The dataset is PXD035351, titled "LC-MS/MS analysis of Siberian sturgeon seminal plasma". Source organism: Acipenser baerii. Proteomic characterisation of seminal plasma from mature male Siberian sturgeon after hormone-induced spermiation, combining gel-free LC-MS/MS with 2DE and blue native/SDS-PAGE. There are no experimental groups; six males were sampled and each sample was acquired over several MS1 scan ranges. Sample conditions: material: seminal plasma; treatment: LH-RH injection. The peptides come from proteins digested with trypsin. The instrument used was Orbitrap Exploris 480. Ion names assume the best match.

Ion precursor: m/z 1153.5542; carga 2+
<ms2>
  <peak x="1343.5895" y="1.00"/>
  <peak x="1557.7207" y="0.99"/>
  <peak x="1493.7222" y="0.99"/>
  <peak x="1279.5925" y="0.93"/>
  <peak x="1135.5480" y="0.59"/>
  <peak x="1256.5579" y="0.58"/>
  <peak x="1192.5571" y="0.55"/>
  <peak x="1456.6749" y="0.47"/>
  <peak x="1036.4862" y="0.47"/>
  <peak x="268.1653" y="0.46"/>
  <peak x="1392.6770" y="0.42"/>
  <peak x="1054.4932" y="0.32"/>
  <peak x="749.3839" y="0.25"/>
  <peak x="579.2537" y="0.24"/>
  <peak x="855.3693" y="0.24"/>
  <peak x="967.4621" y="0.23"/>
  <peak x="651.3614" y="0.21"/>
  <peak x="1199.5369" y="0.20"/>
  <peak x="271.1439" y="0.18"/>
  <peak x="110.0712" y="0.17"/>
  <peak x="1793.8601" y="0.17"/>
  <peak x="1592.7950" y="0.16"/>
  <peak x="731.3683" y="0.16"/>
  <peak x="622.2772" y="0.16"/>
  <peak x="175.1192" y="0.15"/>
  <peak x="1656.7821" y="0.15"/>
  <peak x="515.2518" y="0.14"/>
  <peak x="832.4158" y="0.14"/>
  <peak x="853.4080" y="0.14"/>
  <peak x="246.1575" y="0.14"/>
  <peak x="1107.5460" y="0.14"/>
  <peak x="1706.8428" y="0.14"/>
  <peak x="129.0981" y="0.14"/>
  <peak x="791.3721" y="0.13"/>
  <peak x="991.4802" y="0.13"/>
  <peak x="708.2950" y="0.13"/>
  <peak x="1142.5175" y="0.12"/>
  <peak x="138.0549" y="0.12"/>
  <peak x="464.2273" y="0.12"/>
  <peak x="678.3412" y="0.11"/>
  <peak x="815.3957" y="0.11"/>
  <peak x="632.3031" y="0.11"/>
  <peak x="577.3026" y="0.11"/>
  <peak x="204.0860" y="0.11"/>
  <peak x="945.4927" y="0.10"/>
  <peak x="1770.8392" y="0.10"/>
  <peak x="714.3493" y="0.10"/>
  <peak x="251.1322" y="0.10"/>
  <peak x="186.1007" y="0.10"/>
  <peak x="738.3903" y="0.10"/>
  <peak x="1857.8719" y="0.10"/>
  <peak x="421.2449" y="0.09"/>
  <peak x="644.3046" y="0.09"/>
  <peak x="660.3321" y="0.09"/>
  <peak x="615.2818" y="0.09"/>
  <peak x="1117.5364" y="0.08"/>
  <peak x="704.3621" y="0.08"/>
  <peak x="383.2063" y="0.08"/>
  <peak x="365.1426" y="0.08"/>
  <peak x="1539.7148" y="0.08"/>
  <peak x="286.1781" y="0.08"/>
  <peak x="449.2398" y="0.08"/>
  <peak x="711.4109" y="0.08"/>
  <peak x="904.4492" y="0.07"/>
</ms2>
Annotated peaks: [(175.12, "y_1"), (246.16, "y_2"), (268.17, "b_3-H2O"), (286.18, "b_3"), (421.24, "a_4"), (449.24, "b_4"), (579.25, "y_5"), (632.30, "b_6-H2O"), (644.30, "y_6-CH4SO"), (708.30, "y_6"), (731.37, "b_7-H2O"), (749.38, "b_7"), (791.37, "y_7-CH4SO"), (832.42, "b_8-H2O"), (855.37, "y_7"), (904.45, "y_8-CH4SO"), (945.49, "b_9-H2O"), (991.48, "y_9-CH4SO"), (1142.52, "y_10"), (1192.56, "y_12-CH4SO"), (1199.54, "y_11"), (1256.56, "y_12"), (1279.59, "y_13-CH4SO"), (1343.59, "y_13"), (1392.68, "y_14-CH4SO"), (1456.67, "y_14"), (1493.72, "y_15-CH4SO"), (1539.71, "y_15-H2O"), (1557.72, "y_15"), (1592.80, "y_16-CH4SO"), (1656.78, "y_16"), (1706.84, "y_17-CH4SO"), (1770.84, "y_17"), (1793.86, "y_18-CH4SO"), (1857.87, "y_18")]
Likeliest peptide: ATLYSNVTLSGGSSLFEGM(+15.99)EAR
Probability correct: 0.99
Molecular formula: C98H156N26O36S
Calculated mass: 2305.0896 Da
Intensity explained: 69%
Backbone bonds with an ion: 15 of 21